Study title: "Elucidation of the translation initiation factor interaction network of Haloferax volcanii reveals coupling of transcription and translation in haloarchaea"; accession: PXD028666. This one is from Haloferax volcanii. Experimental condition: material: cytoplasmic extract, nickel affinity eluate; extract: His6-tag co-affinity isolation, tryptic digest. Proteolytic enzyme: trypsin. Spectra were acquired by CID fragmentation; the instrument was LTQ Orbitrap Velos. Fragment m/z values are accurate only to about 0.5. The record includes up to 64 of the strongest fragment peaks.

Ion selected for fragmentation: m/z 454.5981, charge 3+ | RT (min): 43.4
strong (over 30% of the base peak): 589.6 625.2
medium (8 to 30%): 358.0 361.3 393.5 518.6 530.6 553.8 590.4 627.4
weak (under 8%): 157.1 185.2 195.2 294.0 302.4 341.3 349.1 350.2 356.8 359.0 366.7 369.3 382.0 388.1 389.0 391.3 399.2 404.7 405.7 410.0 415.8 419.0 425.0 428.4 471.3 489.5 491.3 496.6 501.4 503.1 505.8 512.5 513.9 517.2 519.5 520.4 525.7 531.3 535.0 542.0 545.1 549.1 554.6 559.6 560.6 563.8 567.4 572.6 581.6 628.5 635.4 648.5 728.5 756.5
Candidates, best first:
1) IAAAGLHPAAKWR (almost certain)
Modified residues: none
Molecular formula: C63H100N20O14
Monoisotopic mass: 1360.7728 Da
Precursor error: -0.2 ppm
Explained intensity: 42%
Source protein: Glutamate--cysteine ligase (gshA, D4GZN2)
Taxon: Haloferax volcanii
Observed mass: 1360.772 Da
Matched peaks:
589.6,y11^2
625.2,y12^2
553.8,y10^2
518.6,y9^2
361.3,y2
185.2,b2
728.5,y6